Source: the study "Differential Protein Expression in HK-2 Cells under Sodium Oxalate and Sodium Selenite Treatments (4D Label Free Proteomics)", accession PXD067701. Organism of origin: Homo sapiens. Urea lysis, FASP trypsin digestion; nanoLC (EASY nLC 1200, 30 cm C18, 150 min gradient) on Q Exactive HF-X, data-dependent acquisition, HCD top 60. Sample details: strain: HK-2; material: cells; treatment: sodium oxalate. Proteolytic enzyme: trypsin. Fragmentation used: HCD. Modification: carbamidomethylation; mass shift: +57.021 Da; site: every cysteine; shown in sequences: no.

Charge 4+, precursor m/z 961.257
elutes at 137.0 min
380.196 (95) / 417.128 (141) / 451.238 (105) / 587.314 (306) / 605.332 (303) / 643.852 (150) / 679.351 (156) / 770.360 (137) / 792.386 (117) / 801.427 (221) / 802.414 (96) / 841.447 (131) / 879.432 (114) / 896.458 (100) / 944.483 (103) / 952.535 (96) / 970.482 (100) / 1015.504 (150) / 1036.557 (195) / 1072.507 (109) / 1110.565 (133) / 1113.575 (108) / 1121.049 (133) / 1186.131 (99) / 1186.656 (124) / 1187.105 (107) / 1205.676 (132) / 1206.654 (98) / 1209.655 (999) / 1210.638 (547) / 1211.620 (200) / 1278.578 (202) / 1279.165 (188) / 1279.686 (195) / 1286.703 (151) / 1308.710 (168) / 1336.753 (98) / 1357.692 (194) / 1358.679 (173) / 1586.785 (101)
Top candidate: IEHALGGSSALHIPAFPGGGCLIDYVPQVCHLLTNK [fairly confident]
Protein match: BRISC and BRCA1-A complex member 2 (BABAM2, Q9NXR7)
Identified fragments:
- 1209.655: y10+
- 605.332: y10++
- 1308.710: y11+ +V
- 1586.785: y13+ +DY
- 1121.049: y20++
- 380.196: b3+ +IEH
- 451.238: b4+ +A
- 1036.557: b11+
- 587.314: b12++ +H
- 1286.703: b13+ +I
- 643.852: b13++
- 801.427: b16++ +PAF
- 1015.504: b21++
- 841.447: y14-H2O++